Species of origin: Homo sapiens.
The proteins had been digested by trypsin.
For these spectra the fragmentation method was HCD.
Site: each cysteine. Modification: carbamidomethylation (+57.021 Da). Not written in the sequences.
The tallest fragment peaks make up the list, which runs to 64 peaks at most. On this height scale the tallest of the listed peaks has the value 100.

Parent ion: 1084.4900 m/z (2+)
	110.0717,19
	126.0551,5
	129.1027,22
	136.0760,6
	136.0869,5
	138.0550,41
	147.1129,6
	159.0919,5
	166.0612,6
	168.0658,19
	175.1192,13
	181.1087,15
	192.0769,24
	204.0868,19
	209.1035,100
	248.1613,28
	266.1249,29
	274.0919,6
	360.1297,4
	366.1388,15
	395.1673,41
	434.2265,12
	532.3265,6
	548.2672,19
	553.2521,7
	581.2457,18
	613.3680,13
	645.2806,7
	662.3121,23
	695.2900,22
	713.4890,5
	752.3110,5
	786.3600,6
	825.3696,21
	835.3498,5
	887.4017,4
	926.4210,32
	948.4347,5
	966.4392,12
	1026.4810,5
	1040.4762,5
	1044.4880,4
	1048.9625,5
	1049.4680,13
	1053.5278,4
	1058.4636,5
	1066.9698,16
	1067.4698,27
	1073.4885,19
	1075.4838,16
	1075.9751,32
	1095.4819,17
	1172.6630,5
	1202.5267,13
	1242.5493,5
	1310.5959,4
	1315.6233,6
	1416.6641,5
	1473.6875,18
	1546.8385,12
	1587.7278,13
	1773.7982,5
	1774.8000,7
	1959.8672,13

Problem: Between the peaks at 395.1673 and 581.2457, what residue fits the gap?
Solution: Peak-to-peak difference 186.0784; matches tryptophan (W), residue mass 186.0793.

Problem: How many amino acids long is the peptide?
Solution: 19 residues.

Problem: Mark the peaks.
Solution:
- y1, 147.1129
- y2, 248.1613
- y4, 434.2265
- y5, 548.2672
- y6, 662.3121
- y7, 825.3696
- y8, 926.4210
- y9, 1073.4885
- y10, 1202.5267
- y11, 1315.6233
- y12, 1416.6641
- y13, 1473.6875
- y14, 1587.7278
- y15, 1773.7982
- y15²⁺, 887.4017
- y17, 1959.8672
- y18²⁺, 1048.9625
- b2, 209.1035
- b3, 266.1249
- b4, 395.1673
- b5, 581.2457
- b6, 695.2900
- b7, 752.3110
- b9, 966.4392
- b10, 1095.4819
- b11, 1242.5493
- y1-H2O, 129.1027
- y6-NH3, 645.2806
- b8-H2O, 835.3498
- b9-H2O, 948.4347
- a2, 181.1087
- a5, 553.2521
- precursor-H2O²⁺, 1075.4838
- precursor-NH3²⁺, 1075.9751
- imm H, 110.0717
- imm Y, 136.0760
- imm W, 159.0919
- y18²⁺ M+1, 1049.4680
- y15 M+1, 1774.8000

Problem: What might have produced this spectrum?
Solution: AHGEWNGTLEFTYNNGETK (confidence 99%)

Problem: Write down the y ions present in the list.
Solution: y1, y2, y4, y5, y6, y7, y8, y9, y10, y11, y12, y13, y14, y15, y17 and y18.

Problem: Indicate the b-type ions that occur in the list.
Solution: b2, b3, b4, b5, b6, b7, b9, b10 and b11.

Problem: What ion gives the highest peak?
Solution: For m/z 209.1035, the assignment is b2: the first 2 residues (AH), charge 1+.

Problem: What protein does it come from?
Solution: Oxysterol-binding protein-related protein 10 (OSBPL10, Q9BXB5), residues 655 to 673.